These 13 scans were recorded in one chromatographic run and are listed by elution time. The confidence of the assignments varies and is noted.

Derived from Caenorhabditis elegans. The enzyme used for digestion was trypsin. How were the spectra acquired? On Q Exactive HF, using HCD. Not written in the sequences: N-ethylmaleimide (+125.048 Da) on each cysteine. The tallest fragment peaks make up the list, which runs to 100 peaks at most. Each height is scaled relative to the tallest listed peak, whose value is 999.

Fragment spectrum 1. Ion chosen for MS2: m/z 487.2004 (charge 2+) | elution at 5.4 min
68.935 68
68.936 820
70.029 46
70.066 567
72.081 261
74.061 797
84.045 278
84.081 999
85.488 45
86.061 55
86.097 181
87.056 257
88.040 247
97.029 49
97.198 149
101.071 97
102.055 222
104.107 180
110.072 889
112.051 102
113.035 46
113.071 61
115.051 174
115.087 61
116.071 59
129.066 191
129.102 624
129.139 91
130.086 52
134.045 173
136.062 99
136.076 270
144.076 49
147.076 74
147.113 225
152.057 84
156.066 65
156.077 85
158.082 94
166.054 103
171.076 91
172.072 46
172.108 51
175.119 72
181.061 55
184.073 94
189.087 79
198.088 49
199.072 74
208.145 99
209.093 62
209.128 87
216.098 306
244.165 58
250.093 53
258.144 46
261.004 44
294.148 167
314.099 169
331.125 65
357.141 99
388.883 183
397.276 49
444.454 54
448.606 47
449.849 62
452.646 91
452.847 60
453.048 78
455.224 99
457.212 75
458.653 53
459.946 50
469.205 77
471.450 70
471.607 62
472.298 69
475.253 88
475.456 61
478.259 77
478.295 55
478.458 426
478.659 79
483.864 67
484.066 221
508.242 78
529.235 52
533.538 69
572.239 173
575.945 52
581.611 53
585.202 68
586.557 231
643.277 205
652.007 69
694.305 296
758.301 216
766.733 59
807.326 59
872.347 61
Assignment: TNDADYM[+15.9949]K, probability 99%
PTMs: oxidation on M7; Calculated mass: 972.3859 Da; Explained intensity: 36%; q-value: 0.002; Cleavage: one end was not made by the enzyme
Peak labels: a1 = 74.061, imm K-NH3 = 84.081, imm N = 87.056, imm D = 88.040, y1-H2O = 129.102, y1-NH3 = 130.086, imm Y = 136.076, y1 = 147.113, b2-H2O = 198.088, b2-NH3 = 199.072, b2 = 216.098, y2 = 294.148, b3-NH3 = 314.099, b3 = 331.125, y3 = 457.212, y4-CH4SO = 508.242, y4 = 572.239, y5 = 643.277, y6-CH4SO = 694.305, y6 = 758.301, y7 = 872.347

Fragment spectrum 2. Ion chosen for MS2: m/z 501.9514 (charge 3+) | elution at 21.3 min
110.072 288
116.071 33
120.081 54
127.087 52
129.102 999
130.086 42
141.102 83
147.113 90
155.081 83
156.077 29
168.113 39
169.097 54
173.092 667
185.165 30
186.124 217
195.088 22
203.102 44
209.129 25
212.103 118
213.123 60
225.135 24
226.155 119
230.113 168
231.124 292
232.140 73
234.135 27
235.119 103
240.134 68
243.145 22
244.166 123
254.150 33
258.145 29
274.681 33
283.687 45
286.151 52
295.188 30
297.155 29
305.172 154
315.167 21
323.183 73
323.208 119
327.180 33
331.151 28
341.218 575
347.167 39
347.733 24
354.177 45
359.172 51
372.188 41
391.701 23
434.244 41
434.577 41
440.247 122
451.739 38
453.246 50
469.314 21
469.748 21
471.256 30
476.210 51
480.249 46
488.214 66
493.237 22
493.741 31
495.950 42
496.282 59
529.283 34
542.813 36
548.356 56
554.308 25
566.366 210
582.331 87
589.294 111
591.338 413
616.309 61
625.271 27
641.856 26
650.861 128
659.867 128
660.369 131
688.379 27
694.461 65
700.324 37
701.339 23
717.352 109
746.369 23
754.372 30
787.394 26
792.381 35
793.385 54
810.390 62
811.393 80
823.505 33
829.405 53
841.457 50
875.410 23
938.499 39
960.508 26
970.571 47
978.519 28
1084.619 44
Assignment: GKHPNFEKPKPPK, probability 99%
PTMs: none; Calculated mass: 1502.8358 Da; Explained intensity: 57%; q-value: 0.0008; Cleavage: one end was not made by the enzyme
Peak labels: imm H = 110.072, imm F = 120.081, y1-H2O = 129.102, y1-NH3 = 130.086, y1 = 147.113, b2-H2O = 168.113, b2-NH3 = 169.097, b2 = 186.124, y2-H2O = 226.155, y2 = 244.166, y5 2+ = 283.687, a3 = 295.188, b3-H2O = 305.172, b3 = 323.183, y3-H2O = 323.208, y3 = 341.218, y6 2+ = 347.733, int PNF = 359.172, y11 3+ = 440.247, y4 = 469.314, b8 2+ = 469.748, int PNFE = 488.214, precursor-H2O 3+ = 495.950, precursor-NH3 3+ = 496.282, y9 2+ = 542.813, y5 = 566.366, y10-H2O 2+ = 582.331, y10 2+ = 591.338, int PNFEK = 616.309, y11-H2O 2+ = 650.861, y11 2+ = 659.867, y11 2+ iso1 = 660.369, y6 = 694.461, b7-H2O = 792.381, b7 = 810.390, y7 = 823.505, y8 = 970.571, y9 = 1084.619

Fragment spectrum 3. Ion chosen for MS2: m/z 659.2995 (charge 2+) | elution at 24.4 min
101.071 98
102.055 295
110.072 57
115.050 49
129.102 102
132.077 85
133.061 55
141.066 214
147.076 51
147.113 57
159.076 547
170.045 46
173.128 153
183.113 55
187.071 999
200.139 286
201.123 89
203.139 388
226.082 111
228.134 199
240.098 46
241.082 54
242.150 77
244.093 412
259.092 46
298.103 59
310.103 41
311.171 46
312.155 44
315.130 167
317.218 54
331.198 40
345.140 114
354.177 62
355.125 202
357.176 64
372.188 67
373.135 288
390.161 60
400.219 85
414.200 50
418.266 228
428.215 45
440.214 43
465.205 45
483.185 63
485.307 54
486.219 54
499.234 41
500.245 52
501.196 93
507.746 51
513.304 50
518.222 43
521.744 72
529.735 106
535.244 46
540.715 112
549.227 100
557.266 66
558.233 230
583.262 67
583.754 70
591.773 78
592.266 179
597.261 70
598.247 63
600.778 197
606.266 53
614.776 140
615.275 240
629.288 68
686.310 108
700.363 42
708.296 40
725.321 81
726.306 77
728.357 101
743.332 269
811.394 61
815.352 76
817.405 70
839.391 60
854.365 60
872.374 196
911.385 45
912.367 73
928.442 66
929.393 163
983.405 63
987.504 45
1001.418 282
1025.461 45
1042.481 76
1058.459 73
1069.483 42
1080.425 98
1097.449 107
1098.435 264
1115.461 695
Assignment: GEGEQK[+114.0429]EENIA, probability 99%
PTMs: a diglycine remnant of ubiquitin on K6; Calculated mass: 1316.5844 Da; Explained intensity: 64%; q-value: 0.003; Cleavage: one end was not made by the enzyme
Peak labels: imm Q = 101.071, imm E = 102.055, a2 = 159.076, b2 = 187.071, int NI-CO = 200.139, y2 = 203.139, b3-H2O = 226.082, int NI = 228.134, int EE-H2O = 241.082, b3 = 244.093, int EE = 259.092, int GEQ = 315.130, a4 = 345.140, int K[+114.0429]E-H2O = 354.177, b4-H2O = 355.125, int ENI = 357.176, int K[+114.0429]E = 372.188, b4 = 373.135, y4-H2O = 428.215, b5-H2O = 483.185, int EENI = 486.219, int EQK[+114.0429] = 500.245, b5 = 501.196, b9-H2O 2+ = 549.227, int GEQK[+114.0429] = 557.266, b9 2+ = 558.233, b10-NH3 2+ = 606.266, b10 2+ = 614.776, int K[+114.0429]EEN = 615.275, int EQK[+114.0429]E = 629.288, b6-H2O = 725.321, b6-NH3 = 726.306, b6 = 743.332, y6 = 817.405, b7-H2O = 854.365, b7 = 872.374, y7-NH3 = 928.442, b8-H2O = 983.405, b8 = 1001.418, b9-H2O = 1097.449, b9-NH3 = 1098.435, b9 = 1115.461

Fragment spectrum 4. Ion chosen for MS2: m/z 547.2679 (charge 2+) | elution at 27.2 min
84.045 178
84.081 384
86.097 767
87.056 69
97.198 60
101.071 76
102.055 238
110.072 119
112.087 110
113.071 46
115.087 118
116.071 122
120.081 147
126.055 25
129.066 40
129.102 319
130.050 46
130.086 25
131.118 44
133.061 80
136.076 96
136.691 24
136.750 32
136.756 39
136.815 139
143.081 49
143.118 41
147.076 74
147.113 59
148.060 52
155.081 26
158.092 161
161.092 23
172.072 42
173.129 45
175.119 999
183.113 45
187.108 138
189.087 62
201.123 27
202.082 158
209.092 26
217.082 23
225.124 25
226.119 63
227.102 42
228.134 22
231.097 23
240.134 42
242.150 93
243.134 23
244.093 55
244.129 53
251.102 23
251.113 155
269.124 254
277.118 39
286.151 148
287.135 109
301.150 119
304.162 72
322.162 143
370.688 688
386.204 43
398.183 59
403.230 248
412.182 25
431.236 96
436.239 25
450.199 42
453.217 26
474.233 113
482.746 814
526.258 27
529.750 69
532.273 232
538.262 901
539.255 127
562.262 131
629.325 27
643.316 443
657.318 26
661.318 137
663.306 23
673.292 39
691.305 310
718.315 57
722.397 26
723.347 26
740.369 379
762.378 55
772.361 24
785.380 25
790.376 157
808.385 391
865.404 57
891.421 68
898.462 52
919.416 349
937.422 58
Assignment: ERFEEVER, probability 99%
PTMs: none; Calculated mass: 1092.5200 Da; Explained intensity: 49%; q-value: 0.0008; Cleavage: one end was not made by the enzyme
Peak labels: imm E-H2O = 84.045, a1 = 102.055, imm R-NH3 = 112.087, imm F = 120.081, y1-NH3 = 158.092, y1 = 175.119, b2-NH3 = 269.124, int FE = 277.118, b2 = 286.151, y2-NH3 = 287.135, y2 = 304.162, y3-NH3 = 386.204, y3 = 403.230, y7-NH3 2+ = 474.233, y7 2+ = 482.746, y4 = 532.273, precursor-H2O 2+ = 538.262, b4 = 562.262, y5 = 661.318, a5 = 663.306, b5-H2O = 673.292, b5 = 691.305, a6 = 762.378, b6-H2O = 772.361, b6 = 790.376, y6 = 808.385, a7 = 891.421, b7 = 919.416

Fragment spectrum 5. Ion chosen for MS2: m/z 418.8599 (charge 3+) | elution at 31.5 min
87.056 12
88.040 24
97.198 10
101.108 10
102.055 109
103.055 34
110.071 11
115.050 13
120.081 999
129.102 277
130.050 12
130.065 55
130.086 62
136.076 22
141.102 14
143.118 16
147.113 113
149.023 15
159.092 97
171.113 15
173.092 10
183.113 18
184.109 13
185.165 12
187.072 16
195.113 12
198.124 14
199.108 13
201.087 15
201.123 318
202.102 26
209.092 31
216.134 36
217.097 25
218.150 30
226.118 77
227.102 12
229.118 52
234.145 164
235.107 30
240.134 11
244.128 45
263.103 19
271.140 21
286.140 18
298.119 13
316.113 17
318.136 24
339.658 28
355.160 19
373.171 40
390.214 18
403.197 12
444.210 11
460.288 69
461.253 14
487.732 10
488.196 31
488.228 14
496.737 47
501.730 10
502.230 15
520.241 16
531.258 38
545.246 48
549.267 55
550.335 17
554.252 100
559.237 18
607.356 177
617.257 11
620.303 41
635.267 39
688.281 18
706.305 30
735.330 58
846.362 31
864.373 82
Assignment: FDKEDAEWSK, probability 99%
PTMs: none; Calculated mass: 1253.5564 Da; Explained intensity: 69%; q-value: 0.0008; Cleavage: one end was not made by the enzyme
Peak labels: imm D = 88.040, imm K = 101.108, imm E = 102.055, imm F = 120.081, y1-H2O = 129.102, y1-NH3 = 130.086, y1 = 147.113, imm W = 159.092, int AE-CO = 173.092, int DA = 187.072, int AE = 201.087, y3-NH3 2+ = 202.102, y2-H2O = 216.134, y2 = 234.145, a2 = 235.107, int DK = 244.128, b2 = 263.103, int EDA = 316.113, b5 2+ = 318.136, int DKE-H2O = 355.160, int DKE = 373.171, y3-NH3 = 403.197, int KEDA = 444.210, y8-H2O 2+ = 487.732, int DKED = 488.196, y8-NH3 2+ = 488.228, y8 2+ = 496.737, b4-H2O = 502.230, b4 = 520.241, y4-H2O = 531.258, y9-H2O 2+ = 545.246, y4 = 549.267, y9 2+ = 554.252, b5-H2O = 617.257, y5 = 620.303, b5 = 635.267, b6 = 706.305, y6 = 735.330, y7-H2O = 846.362, y7 = 864.373

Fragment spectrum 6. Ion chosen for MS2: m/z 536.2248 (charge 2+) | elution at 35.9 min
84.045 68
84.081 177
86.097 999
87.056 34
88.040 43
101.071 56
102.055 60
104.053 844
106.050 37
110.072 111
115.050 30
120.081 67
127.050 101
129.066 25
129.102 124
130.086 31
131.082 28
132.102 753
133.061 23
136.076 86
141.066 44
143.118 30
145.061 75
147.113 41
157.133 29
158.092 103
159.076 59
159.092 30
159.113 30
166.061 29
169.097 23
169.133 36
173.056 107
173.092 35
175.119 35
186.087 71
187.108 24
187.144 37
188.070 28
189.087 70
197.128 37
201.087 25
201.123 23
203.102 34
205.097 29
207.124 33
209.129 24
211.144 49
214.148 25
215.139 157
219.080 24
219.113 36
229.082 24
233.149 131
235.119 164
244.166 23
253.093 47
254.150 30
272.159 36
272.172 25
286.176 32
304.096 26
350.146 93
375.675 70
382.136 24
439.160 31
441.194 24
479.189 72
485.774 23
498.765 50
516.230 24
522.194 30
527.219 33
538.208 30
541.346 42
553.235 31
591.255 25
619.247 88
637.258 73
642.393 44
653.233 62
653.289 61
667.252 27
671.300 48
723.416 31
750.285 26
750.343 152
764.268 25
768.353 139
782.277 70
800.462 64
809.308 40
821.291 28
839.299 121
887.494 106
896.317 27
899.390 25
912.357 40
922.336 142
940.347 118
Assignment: GDMPHDEGTL, probability 99%
PTMs: none; Calculated mass: 1070.4339 Da; Explained intensity: 68%; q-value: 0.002; Cleavage: one end was not made by the enzyme
Peak labels: imm E-H2O = 84.045, imm L/I = 86.097, imm D = 88.040, imm E = 102.055, imm M = 104.053, imm H = 110.072, int GT-CO = 131.082, y1 = 132.102, int GT-H2O = 141.066, a2 = 145.061, int GT = 159.076, b2 = 173.056, int PH-CO = 207.124, y2-H2O = 215.139, y2 = 233.149, int PH = 235.119, int HD = 253.093, y3-H2O = 272.159, b3 = 304.096, int PHD = 350.146, y7-H2O 2+ = 375.675, int HDE = 382.136, int HDEG = 439.160, y8-H2O 2+ = 441.194, int PHDE = 479.189, y5-H2O = 516.230, precursor-H2O 2+ = 527.219, b5 = 538.208, int PHDEGT = 637.258, b6 = 653.233, y6-H2O = 653.289, y6 = 671.300, y7-H2O = 750.343, b7-H2O = 764.268, y7 = 768.353, b7 = 782.277, b8-H2O = 821.291, b8 = 839.299, y8 = 899.390, a9 = 912.357, b9-H2O = 922.336, b9 = 940.347

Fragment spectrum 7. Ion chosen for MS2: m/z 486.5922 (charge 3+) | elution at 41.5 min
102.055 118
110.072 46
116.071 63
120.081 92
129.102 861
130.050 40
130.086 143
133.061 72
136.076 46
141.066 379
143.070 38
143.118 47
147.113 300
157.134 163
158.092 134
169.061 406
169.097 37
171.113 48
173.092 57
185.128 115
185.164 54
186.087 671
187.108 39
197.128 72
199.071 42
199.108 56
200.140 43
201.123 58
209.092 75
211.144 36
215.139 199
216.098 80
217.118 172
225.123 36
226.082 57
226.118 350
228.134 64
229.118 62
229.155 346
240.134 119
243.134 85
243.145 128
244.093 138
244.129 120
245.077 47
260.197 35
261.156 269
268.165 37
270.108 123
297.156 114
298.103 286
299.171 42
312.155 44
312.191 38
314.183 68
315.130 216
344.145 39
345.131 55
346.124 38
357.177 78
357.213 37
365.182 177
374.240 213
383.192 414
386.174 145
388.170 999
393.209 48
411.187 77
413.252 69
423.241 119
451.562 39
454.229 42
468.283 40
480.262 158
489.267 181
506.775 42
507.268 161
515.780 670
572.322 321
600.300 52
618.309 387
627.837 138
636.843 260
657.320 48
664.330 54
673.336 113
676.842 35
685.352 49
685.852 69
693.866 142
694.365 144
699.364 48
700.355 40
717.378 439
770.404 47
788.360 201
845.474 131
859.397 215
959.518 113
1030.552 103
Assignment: ANELANKVEDLNK, probability 99%
PTMs: none; Calculated mass: 1456.7522 Da; Explained intensity: 63%; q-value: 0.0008; Cleavage: one end was not made by the enzyme
Peak labels: imm E = 102.055, y1-H2O = 129.102, y1-NH3 = 130.086, y1 = 147.113, int LA-CO = 157.134, a2 = 158.092, b2-NH3 = 169.061, int LA = 185.128, b2 = 186.087, int LN-CO = 200.140, int VE-CO = 201.123, int EL-CO = 215.139, int NE-CO = 216.098, int EL-H2O = 225.123, int NE-H2O = 226.082, int LN = 228.134, int VE = 229.118, int EL = 243.134, y2-H2O = 243.145, int NE = 244.093, y2-NH3 = 244.129, int ED = 245.077, y2 = 261.156, b3-NH3 = 298.103, int LAN = 299.171, int ANK = 314.183, b3 = 315.130, int VED = 344.145, int NEL = 357.177, y3-NH3 = 357.213, y3 = 374.240, b4-NH3 = 411.187, int ANKV = 413.252, y7 2+ = 423.241, y8 2+ = 480.262, y4 = 489.267, y9-H2O 2+ = 506.775, y9-NH3 2+ = 507.268, y9 2+ = 515.780, y10 2+ = 572.322, y5-H2O = 600.300, y5 = 618.309, y11-H2O 2+ = 627.837, y11 2+ = 636.843, y12-NH3 2+ = 685.352, y12-NH3 2+ iso1 = 685.852, y12 2+ = 693.866, y12 2+ iso1 = 694.365, y6-H2O = 699.364, y6-NH3 = 700.355, y6 = 717.378, y7 = 845.474, y8 = 959.518, y9 = 1030.552

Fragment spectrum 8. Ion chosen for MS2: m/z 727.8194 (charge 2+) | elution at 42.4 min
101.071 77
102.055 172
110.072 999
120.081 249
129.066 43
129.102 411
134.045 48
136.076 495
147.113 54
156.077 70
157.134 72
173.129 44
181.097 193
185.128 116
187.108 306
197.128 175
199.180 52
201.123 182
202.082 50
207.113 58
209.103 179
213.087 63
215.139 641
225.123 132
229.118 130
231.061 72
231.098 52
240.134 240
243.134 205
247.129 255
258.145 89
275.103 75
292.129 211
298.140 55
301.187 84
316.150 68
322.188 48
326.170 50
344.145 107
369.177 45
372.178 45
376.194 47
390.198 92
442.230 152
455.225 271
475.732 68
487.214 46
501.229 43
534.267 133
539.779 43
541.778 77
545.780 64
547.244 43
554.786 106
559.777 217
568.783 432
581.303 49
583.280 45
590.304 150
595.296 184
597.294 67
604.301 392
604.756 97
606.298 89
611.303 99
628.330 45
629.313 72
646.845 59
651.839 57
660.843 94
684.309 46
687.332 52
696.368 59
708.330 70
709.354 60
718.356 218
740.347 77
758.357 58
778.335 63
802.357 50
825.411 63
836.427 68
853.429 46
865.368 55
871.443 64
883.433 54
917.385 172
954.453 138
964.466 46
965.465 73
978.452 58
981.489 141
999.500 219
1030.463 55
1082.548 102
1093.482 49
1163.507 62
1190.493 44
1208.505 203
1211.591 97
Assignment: YQK[+114.0429]EDSLDDLD, probability 99%
PTMs: a diglycine remnant of ubiquitin on K3; Calculated mass: 1453.6209 Da; Explained intensity: 19%; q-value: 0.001; Cleavage: one end was not made by the enzyme
Peak labels: imm Q = 101.071, imm E = 102.055, y1 = 134.045, imm Y = 136.076, y2-H2O = 229.118, y2 = 247.129, b2-NH3 = 275.103, b2 = 292.129, y3-H2O = 344.145, b3 = 534.267, b8 2+ = 547.244, b9 2+ = 604.756, b5 = 778.335, b6 = 865.368, b7 = 978.452, b8 = 1093.482, y9 = 1163.507, b9-H2O = 1190.493, b9 = 1208.505

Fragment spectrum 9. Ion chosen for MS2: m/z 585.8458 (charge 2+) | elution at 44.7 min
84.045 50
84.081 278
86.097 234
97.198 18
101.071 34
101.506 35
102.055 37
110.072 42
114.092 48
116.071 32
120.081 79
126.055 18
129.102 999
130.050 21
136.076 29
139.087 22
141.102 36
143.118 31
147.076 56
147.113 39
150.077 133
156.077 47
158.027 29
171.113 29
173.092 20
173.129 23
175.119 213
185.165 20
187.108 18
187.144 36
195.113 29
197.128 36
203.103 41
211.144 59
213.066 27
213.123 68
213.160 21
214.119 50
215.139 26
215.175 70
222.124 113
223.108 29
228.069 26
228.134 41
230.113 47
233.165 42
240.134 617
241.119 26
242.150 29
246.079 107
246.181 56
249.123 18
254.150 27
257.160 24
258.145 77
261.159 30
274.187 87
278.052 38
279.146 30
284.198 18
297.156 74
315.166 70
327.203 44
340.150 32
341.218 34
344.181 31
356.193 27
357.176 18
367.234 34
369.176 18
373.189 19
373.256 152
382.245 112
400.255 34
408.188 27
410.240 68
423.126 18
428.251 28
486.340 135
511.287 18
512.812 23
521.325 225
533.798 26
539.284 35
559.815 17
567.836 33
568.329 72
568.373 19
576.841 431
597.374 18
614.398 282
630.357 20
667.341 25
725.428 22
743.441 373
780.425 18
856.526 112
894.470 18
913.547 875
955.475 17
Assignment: EKGLEQIVVR, probability 99%
PTMs: none; Calculated mass: 1169.6768 Da; Explained intensity: 59%; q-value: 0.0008; Cleavage: one end was not made by the enzyme
Peak labels: imm E-H2O = 84.045, imm K-NH3 = 84.081, imm L/I = 86.097, imm Q = 101.071, a1 = 102.055, int GL-CO = 143.118, int GL = 171.113, y1 = 175.119, int IV-CO = 185.165, int IV = 213.160, b2-H2O = 240.134, b2-NH3 = 241.119, int QI = 242.150, y2-NH3 = 257.160, b2 = 258.145, y2 = 274.187, b3-H2O = 297.156, b3 = 315.166, int QIV = 341.218, y3 = 373.256, a4 = 400.255, b4-H2O = 410.240, b4 = 428.251, y4 = 486.340, y9-NH3 2+ = 512.812, y9 2+ = 521.325, b5-H2O = 539.284, precursor-H2O 2+ = 576.841, y5-NH3 = 597.374, y5 = 614.398, b6-H2O = 667.341, y6-H2O = 725.428, y6 = 743.441, b7-H2O = 780.425, y7 = 856.526, y8 = 913.547

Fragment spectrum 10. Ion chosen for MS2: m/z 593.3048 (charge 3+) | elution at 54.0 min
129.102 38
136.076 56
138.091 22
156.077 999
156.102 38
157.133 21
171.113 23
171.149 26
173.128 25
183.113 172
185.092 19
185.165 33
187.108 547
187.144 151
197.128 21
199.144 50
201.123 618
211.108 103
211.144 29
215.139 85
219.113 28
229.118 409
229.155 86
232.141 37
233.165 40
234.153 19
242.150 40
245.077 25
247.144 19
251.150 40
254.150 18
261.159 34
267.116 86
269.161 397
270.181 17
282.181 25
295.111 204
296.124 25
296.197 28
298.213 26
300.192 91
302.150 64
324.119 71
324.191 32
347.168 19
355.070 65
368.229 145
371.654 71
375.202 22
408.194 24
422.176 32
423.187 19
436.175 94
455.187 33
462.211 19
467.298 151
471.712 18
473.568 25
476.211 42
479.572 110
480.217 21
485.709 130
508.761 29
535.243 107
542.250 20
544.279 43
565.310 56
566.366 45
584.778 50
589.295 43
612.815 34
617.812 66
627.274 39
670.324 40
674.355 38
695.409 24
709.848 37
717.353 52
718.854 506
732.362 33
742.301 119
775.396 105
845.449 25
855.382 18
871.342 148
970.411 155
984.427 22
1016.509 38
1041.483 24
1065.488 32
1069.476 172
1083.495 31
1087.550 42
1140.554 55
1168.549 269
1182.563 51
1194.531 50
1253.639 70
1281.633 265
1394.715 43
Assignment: EVIPDREEDEVVVIH, probability 99%
PTMs: none; Calculated mass: 1776.8894 Da; Explained intensity: 47%; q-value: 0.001; Cleavage: one end was not made by the enzyme
Peak labels: y1 = 156.077, int VV-CO = 171.149, int VV = 199.144, a2 = 201.123, b2-H2O = 211.108, int IP = 211.144, b2 = 229.118, y4 2+ = 234.153, int ED = 245.077, y2-H2O = 251.150, y2 = 269.161, int VVV = 298.213, b3-H2O = 324.191, y3 = 368.229, y4 = 467.298, y12 3+ = 479.572, b9 2+ = 542.250, y5 = 566.366, y10 2+ = 612.815, int PDREE = 627.274, y11 2+ = 670.324, y6 = 695.409, y12-H2O 2+ = 709.848, y12 2+ = 718.854, int PDREED = 742.301, y13 2+ = 775.396, b9-H2O = 1065.488, b9 = 1083.495, b10-H2O = 1194.531

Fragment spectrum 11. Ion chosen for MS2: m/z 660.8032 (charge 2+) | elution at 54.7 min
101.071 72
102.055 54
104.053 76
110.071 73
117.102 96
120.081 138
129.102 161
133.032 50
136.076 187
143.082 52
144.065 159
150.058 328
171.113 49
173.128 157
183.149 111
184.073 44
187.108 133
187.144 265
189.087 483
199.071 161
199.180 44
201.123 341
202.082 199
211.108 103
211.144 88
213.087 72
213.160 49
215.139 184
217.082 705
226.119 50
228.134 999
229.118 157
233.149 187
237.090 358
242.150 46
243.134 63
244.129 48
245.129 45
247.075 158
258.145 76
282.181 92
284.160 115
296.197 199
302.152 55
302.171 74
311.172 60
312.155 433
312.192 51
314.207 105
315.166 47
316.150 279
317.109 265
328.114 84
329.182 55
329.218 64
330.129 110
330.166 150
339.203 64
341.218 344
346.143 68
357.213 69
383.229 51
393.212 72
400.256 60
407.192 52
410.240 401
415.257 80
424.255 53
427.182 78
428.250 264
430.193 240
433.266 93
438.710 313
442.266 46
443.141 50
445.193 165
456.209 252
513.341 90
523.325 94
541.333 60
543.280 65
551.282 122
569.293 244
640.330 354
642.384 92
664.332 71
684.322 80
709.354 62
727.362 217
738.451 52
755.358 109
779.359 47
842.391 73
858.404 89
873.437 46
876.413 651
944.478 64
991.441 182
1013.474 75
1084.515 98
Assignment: DTLDPDDKLASM, probability 99%
PTMs: none; Calculated mass: 1319.5915 Da; Explained intensity: 41%; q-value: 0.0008; Cleavage: one end was not made by the enzyme
Peak labels: imm M = 104.053, y1 = 150.058, a2 = 189.087, b2-H2O = 199.071, b2 = 217.082, y2 = 237.090, a3 = 302.171, b3-H2O = 312.155, int DPD = 328.114, b3 = 330.166, int DKL = 357.213, int KLAS = 400.256, b4-H2O = 427.182, int DKLA = 428.250, y8-NH3 2+ = 430.193, y8 2+ = 438.710, int DPDD = 443.141, b4 = 445.193, int PDDK = 456.209, int PDDKL = 569.293, int PDDKLA = 640.330, y6 = 664.332, y7 = 779.359, y8-H2O = 858.404, y8 = 876.413, y9 = 991.441, b9 = 1013.474, b10 = 1084.515

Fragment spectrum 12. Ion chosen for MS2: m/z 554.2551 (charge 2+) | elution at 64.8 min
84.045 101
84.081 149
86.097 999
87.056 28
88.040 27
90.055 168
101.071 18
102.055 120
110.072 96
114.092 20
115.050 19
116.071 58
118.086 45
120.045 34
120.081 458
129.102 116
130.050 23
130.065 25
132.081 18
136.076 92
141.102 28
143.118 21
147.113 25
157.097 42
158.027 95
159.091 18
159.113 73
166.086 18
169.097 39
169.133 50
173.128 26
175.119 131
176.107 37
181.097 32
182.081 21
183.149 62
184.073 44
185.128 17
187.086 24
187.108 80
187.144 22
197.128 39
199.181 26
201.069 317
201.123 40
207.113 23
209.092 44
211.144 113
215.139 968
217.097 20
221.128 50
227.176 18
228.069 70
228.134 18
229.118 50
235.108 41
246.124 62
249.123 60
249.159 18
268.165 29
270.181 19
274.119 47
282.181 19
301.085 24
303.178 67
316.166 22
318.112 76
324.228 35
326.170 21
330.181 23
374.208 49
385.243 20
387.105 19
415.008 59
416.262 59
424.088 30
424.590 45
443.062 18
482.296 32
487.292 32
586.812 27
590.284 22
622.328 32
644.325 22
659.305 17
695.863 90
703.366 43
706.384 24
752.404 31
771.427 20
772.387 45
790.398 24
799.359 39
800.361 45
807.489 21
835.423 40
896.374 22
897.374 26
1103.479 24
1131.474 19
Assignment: LPIYTDSCA, probability 75%
Peak labels: imm L/I = 86.097, imm D = 88.040, y1 = 90.055, imm Y = 136.076, a2 = 183.149, b2 = 211.144, y2 = 318.112, b3 = 324.228, int PIY = 374.208, b4 = 487.292, int PIYTD = 590.284, b6 = 703.366, b7-H2O = 772.387, b7 = 790.398, y7 = 897.374

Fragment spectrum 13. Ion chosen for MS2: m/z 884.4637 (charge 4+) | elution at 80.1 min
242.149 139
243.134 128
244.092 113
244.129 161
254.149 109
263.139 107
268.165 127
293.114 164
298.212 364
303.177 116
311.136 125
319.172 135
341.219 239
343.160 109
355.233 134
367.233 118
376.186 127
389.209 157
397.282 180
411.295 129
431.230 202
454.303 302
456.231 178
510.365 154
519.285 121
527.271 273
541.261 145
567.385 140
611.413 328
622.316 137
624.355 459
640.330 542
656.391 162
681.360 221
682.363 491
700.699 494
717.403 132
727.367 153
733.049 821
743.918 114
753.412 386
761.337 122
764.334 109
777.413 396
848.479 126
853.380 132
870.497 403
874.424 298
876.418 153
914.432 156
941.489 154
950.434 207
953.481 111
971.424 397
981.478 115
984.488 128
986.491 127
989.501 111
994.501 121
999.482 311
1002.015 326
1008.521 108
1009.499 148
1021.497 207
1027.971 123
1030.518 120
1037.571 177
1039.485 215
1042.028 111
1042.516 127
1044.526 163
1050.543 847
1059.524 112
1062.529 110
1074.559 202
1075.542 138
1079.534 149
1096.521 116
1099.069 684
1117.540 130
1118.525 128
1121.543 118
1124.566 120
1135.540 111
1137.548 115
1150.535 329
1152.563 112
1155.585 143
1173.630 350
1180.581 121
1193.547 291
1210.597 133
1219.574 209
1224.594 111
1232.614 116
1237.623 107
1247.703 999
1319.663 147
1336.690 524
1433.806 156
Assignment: ALLFDNNTGKVYPPPNGWDSVPIFIHLAHGSR with an M+2 precursor, probability 90%
PTMs: none; Calculated mass: 3531.8052 Da; Explained intensity: 39%; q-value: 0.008
Peak labels: b3 = 298.212, y3 = 319.172, int LFD = 376.186, y7 2+ = 389.209, y4 = 456.231, y9 2+ = 519.285, y5 = 527.271, y11 2+ = 624.355, y19 3+ = 700.699, y13 2+ = 717.403, y20 3+ = 733.049, y7 = 777.413, y17 2+ = 953.481, b18-NH3 2+ = 984.488, y18 2+ = 1002.015, y9 = 1037.571, y19-NH3 2+ = 1042.028, y19 2+ = 1050.543, b10 = 1074.559, y20 2+ = 1099.069, b11 = 1173.630, y11 = 1247.703, b12-NH3 = 1319.663, b12 = 1336.690, y13 = 1433.806